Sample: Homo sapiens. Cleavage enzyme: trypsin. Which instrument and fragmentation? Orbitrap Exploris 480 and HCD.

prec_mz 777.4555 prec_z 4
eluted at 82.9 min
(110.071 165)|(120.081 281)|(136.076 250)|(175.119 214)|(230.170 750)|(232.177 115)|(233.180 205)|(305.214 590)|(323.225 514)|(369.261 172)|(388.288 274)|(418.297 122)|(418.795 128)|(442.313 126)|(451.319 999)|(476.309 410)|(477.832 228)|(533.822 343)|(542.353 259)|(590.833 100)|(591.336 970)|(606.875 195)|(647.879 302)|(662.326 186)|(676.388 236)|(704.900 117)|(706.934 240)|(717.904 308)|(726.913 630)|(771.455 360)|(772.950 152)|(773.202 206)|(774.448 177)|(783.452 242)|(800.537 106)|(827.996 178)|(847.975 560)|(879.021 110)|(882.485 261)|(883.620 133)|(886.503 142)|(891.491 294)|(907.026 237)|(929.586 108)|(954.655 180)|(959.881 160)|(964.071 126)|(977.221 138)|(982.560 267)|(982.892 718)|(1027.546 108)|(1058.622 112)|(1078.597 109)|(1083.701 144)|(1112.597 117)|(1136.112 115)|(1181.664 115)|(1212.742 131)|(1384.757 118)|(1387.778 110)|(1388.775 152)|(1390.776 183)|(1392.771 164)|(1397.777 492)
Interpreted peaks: y1 +K[TMTpro] 451.319 | y2 +K[TMTpro] 883.620 | y2^2+ 442.313 | y3 +A 954.655 | y3^2+ 477.832 | y4 +E 1083.701 | y4^2+ 542.353 | y5 +E 1212.742 | y5^2+ 606.875 | y7^2+ +SL 706.934 | y8^2+ +E 771.455 | y9^2+ +I 827.996 | y11^2+ +GT 907.026 | y14^2+ +DDL 1078.597 | y15^2+ +D 1136.112 | b1^2+ +[TMTpro]-K[TMTpro] 369.261 | b2^2+ +V 418.795 | b3^2+ +D 476.309 | b4^2+ +D 533.822 | b5 +D 1181.664 | b5^2+ 591.336 | b6^2+ +L 647.879 | b7^2+ +G 676.388 | b8^2+ +T 726.913 | b9^2+ +I 783.452 | b10^2+ +E 847.975 | b11^2+ +S 891.491 | b15^2+ 1112.597 | b8-H2O^2+ 717.904 | b9-H2O^2+ 774.448 | b11-H2O^2+ 882.485 | precursor-H2O^4+ 772.950 | precursor-NH3^4+ 773.202 | whole tag 305.214
Peptide matches: {"[TMTpro]-K[TMTpro]VDDDLGTIESLEEAK[TMTpro]K[TMTpro]": "99%"}
Modifications: a TMTpro tag on the N-terminus, a TMTpro tag on K1, a TMTpro tag on K16 and a TMTpro tag on K17
Elemental formula: C112[13C]28H236N24[15N]8O44
Calculated monoisotopic mass: 3105.7915 Da
Mass error: +0.4 ppm
Explained intensity: 60%
Bond coverage: 16 of 16
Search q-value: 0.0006
From protein: Myosin-10 (MYH10, P35580)
Organism: Homo sapiens
Neutral mass: 3105.793 Da